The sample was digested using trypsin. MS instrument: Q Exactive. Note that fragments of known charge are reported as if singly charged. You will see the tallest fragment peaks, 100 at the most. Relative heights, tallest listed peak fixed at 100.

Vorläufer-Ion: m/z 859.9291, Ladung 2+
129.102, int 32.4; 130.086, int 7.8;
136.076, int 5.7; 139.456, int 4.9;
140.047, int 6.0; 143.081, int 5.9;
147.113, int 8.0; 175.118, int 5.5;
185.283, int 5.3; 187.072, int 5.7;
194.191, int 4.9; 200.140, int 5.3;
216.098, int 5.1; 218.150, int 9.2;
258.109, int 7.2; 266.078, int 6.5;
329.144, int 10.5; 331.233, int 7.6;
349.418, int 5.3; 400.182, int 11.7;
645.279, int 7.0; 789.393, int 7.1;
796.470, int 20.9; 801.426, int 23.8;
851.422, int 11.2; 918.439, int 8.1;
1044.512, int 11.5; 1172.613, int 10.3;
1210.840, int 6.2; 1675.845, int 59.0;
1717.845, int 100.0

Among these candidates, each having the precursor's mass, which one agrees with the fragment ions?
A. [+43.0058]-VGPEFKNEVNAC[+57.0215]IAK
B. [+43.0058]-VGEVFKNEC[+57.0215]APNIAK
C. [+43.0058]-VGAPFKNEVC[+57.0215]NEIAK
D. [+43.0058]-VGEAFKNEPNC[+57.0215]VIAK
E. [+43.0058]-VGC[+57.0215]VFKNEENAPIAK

Option: D; peptide: [+43.0058]-VGEAFKNEPNC[+57.0215]VIAK. Matched b and y ions per candidate: 4 for A, 5 for B, 4 for C, 12 for D and 4 for E.

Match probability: 85%
Labelled peaks:
147.113,y1+ +K
218.150,y2+ +A
331.233,y3+ +I
801.426,y7+
1044.512,y9+ +NE
1172.613,y10+ +K
143.081,b1+ +[+43.0058]-V
329.144,b3+ +GE
400.182,b4+ +A
789.393,b7+ +FKN
918.439,b8+ +E
645.279,b11++ +PNC[+57.0215]
129.102,y1-H2O+
130.086,y1-NH3+
200.140,y2-H2O+
851.422,precursor-NH3++
258.109,int(GEA)